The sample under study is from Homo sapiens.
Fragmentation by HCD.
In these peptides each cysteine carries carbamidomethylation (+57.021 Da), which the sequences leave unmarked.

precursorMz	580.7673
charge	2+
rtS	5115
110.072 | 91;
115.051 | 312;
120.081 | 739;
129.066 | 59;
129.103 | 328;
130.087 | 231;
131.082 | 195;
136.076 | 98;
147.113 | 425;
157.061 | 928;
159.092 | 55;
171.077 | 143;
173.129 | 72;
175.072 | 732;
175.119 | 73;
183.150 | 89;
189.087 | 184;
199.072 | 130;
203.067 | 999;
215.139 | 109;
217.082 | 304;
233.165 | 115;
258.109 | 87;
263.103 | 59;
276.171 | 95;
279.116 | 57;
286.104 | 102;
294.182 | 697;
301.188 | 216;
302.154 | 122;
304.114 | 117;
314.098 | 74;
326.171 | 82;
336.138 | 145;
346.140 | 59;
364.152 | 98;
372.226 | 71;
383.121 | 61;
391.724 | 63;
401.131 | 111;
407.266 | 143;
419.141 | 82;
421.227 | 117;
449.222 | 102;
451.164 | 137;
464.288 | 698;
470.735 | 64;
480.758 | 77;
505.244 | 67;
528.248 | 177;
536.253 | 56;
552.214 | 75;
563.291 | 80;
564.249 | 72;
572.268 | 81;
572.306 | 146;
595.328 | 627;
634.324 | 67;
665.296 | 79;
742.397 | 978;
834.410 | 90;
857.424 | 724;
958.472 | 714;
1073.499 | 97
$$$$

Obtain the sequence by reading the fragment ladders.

Converting the precursor at m/z 580.7673 (2+) to neutral mass gives 1159.520 Da.

y ions: C-terminus first, starting mass water plus a proton (19.018):
y1 147.113: +128.095 = K
y2 294.182: +147.069 = F
y3 407.266: +113.084 = L/I
y4 464.288: +57.022 = G
y5 595.328: +131.040 = M
y6 742.397: +147.069 = F
y7 857.424: +115.027 = D
y8 958.472: +101.048 = T
y9 1073.499: +115.027 = D
What remains between the final y ion and the whole peptide (MH+)? 87.03 = S

Start at 1.007 (a proton) and follow the b series from the N-terminus:
b2 203.067: +202.060 = a gap that may be A + M, or D + S (this step gives no order)
b3 304.114: +101.047 = T
b4 419.141: +115.027 = D

Match = SDTDFMGLFK, mass (calc.) = 1159.522 Da. The masses do not tell L from I, so that choice is not read from the ladders.

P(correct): 99%
Peak identities: 120.081 imm(F); 129.103 y1-18; 130.087 y1-17; 147.113 y1; 175.072 a2; 189.087 internal DT-28; 199.072 internal DT-18; 203.067 b2; 217.082 internal DT; 263.103 internal DF; 276.171 y2-18; 279.116 internal FM; 286.104 b3-18; 294.182 y2; 302.154 internal MGL; 304.114 b3; 336.138 internal FMG; 346.140 internal TDF-18; 364.152 internal TDF; 401.131 b4-18; 407.266 y3; 419.141 b4; 449.222 internal FMGL; 451.164 internal DFMG; 464.288 y4; 470.735 y8-18^2; 528.248 y9-18^2; 595.328 y5; 742.397 y6; 857.424 y7; 958.472 y8; 1073.499 y9